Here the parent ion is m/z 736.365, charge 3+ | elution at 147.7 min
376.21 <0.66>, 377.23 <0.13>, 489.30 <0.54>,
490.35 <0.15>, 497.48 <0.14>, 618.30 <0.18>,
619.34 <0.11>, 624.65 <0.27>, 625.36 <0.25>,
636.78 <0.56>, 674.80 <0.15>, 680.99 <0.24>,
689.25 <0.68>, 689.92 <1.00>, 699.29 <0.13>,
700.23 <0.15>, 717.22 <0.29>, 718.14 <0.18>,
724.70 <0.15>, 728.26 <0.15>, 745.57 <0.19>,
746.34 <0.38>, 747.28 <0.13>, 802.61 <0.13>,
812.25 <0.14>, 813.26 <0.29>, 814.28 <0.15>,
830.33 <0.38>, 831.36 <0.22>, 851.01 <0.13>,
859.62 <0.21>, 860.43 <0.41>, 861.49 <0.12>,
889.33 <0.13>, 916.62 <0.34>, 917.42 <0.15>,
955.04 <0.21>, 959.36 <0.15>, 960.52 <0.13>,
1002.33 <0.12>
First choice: SWDTNLIEC(+57.02)NLDQELK(+229.16), 99%
Modified residues: carbamidomethylation on C9 and a TMT 6/10/11-plex tag on K16
Chemical formula: C92[13C]4H152N23[15N]O33S
Intensity explained: 56%
Backbone bonds with an ion: 9 of 15
Protein: Microtubule-associated protein 1B (MAP1B, P46821)
Protein positions: 65-80
Species: Homo sapiens
Residues the ladder does not order: S1-T4, C9-D12
Labelled peaks: 689.25 y9^2; 376.21 y1; 489.30 y2; 830.33 b7; 746.34 y4; 916.62 b15^2; 813.26 b7-NH3; 717.22 b6; 624.65 y8^2; 831.36 b7+i; 859.62 y12^2; 618.30 y3; 700.23 b6-NH3; 959.36 b8; 814.28 b7-NH3+i; 490.35 y2+i; 812.25 b7-H2O; 699.29 b6-H2O; 747.28 y4+i; 377.23 y1+i; 802.61 y11^2

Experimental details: The analysed material came from Homo sapiens. Proteolysis was carried out with trypsin. MS/MS on Orbitrap Fusion, fragmentation by CID. Fragment m/z values are accurate only to about 0.5.